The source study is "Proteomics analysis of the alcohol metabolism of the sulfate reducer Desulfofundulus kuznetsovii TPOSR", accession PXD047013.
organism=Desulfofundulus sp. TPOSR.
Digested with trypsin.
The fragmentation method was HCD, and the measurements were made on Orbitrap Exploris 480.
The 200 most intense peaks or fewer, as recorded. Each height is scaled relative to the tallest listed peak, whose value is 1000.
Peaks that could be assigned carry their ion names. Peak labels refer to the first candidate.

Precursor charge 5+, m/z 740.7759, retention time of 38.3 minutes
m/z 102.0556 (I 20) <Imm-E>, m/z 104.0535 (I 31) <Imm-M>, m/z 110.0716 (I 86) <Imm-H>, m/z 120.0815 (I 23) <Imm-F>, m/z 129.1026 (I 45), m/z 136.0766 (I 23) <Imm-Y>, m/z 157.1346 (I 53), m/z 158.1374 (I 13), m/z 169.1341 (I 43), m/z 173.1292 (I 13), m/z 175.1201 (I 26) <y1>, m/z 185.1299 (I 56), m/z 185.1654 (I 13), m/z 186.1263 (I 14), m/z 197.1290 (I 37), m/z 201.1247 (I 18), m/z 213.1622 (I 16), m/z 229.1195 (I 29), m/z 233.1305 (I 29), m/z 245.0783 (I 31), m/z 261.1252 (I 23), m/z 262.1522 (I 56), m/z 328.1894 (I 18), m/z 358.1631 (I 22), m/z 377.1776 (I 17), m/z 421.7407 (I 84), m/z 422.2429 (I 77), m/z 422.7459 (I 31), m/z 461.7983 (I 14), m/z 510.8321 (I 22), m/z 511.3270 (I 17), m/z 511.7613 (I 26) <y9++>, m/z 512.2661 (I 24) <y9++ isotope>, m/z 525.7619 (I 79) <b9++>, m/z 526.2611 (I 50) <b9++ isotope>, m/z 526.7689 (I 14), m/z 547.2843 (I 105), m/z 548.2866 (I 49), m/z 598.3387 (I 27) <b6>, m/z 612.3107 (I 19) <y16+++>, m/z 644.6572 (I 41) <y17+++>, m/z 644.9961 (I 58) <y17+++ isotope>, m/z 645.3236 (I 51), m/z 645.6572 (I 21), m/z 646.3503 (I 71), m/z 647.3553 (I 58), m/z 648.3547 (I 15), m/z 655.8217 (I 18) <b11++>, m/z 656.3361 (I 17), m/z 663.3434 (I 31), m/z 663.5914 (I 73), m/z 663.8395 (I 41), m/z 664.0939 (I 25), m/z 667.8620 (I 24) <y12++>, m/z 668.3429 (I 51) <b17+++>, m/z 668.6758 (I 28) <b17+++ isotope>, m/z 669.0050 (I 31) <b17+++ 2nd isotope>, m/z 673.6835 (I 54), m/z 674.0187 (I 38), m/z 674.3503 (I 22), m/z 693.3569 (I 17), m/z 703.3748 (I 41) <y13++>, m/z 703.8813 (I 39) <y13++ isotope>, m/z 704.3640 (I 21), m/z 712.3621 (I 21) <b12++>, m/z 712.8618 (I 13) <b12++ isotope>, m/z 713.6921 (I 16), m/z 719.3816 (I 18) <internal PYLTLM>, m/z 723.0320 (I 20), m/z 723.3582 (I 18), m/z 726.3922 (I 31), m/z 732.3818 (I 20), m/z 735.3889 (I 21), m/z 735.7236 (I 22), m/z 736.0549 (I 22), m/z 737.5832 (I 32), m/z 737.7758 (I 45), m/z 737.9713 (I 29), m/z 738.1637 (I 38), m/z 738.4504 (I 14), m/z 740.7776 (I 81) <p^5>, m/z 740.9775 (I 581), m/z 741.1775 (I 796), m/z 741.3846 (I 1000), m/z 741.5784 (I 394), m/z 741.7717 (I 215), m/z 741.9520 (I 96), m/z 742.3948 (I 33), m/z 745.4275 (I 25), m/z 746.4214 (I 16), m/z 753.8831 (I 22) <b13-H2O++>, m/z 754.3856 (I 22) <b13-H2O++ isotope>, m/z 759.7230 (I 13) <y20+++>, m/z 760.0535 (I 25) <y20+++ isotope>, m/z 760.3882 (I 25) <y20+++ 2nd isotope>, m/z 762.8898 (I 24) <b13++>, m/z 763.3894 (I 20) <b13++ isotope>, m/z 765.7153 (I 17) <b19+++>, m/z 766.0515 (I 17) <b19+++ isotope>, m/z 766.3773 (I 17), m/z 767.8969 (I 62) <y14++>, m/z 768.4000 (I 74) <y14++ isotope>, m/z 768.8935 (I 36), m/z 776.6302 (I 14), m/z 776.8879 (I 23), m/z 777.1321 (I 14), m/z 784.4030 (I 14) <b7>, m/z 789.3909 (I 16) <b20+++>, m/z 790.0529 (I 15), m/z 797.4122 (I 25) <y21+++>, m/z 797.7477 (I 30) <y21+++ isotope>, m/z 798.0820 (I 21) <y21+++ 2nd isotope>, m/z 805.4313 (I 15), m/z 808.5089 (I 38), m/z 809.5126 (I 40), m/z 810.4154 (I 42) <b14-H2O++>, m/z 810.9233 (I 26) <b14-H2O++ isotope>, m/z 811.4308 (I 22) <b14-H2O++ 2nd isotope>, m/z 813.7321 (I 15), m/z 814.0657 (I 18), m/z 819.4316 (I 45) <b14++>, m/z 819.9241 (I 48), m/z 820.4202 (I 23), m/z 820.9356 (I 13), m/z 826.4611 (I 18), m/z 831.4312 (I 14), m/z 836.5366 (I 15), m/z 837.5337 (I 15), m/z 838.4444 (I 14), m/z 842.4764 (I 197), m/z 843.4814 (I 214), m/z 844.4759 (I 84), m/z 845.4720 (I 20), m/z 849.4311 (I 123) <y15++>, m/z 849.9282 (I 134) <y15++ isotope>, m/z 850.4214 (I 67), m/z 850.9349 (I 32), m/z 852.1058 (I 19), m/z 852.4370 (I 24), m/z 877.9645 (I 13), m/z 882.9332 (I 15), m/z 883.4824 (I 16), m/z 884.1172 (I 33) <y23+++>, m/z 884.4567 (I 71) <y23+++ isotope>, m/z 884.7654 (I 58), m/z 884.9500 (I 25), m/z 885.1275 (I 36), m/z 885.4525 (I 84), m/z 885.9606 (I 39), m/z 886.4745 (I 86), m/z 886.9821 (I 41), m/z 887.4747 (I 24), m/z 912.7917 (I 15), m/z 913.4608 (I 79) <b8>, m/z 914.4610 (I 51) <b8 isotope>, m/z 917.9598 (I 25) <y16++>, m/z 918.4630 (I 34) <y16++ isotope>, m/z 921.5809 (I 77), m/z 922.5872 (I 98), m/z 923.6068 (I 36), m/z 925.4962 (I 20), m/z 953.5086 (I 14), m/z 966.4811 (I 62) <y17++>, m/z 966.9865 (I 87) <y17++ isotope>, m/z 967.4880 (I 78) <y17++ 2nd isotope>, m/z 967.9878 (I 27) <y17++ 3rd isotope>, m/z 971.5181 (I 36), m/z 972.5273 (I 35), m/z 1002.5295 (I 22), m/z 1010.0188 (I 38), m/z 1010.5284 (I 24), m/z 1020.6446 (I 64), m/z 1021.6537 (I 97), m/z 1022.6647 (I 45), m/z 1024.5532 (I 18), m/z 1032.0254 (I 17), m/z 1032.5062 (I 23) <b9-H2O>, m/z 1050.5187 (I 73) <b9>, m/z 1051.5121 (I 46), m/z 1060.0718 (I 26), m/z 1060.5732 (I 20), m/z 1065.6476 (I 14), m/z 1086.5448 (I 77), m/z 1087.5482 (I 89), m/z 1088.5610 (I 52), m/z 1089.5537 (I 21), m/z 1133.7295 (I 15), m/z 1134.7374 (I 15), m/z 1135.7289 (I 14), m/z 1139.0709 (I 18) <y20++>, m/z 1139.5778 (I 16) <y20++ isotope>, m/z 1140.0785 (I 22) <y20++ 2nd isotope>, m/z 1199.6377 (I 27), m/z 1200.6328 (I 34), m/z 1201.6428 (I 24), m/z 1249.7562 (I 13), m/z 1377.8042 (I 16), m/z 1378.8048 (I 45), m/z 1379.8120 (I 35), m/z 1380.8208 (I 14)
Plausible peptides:
#1 LGVRGDWEHPYLTLMPHYEAAQIGVFGEMARR (confidence 90%)
Elemental formula: C167H251N47O45S2
Theoretical neutral mass: 3698.8239 Da
Explained intensity: 24%
Bond coverage: 16 of 31
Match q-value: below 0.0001
Residues whose order the peaks leave open: L1-D6, P10-Y11, A21-I23, G24-R31
Apparently also in the isolation window: ALVGKPELLVLDEPVVGLDSR, charge 3, m/z 740.43; its peaks: 185.1299 is b2; 262.1522 is y2; 377.1776 is y3; 547.2843 is y5; 745.4275 is y7; 842.4764 is y8; 921.5809 is b9; 971.5181 is y9; 1086.5448 is y10; 1133.7295 is b11; 1199.6377 is y11; 1377.8042 is b13